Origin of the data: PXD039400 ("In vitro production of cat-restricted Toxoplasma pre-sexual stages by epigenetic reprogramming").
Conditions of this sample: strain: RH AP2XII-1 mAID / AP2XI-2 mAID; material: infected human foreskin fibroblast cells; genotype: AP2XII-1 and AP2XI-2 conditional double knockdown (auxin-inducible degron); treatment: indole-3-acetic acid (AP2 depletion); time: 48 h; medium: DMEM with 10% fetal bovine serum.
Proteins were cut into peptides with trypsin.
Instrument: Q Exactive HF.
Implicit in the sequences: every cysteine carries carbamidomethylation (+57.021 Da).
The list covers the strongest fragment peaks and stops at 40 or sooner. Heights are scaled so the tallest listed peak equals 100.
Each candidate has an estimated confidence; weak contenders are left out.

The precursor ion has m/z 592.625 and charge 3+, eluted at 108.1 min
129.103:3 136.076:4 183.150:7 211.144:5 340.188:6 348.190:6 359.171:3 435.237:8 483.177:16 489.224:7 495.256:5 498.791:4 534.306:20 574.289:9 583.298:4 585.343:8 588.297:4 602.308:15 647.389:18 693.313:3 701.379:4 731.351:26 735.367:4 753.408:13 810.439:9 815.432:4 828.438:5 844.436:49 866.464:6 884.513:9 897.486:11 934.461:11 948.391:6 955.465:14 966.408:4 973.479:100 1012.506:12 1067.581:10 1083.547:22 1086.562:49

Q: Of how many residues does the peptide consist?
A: 15 residues long.

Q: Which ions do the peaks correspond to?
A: y3 = 435.237 | y4 = 534.306 | y5 = 647.389 | y6 = 810.439 | y7 = 897.486 | y8 = 1012.506 | y9 = 1083.547 | b4 = 483.177 | b6 = 693.313 | b9 = 966.408 | b9-H2O = 948.391 | Imm-Y = 136.076

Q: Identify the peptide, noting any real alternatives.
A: AHCNPLADSYIVYPR, probability 99%
Looks chimeric with: PLELELCPGR/2 at m/z 592.31, with b2 = 211.144 | b3 = 340.188 | y4 = 489.224 | y5 = 602.308 | y6 = 731.351 | y7 = 844.436 | y8 = 973.479 | y9 = 1086.562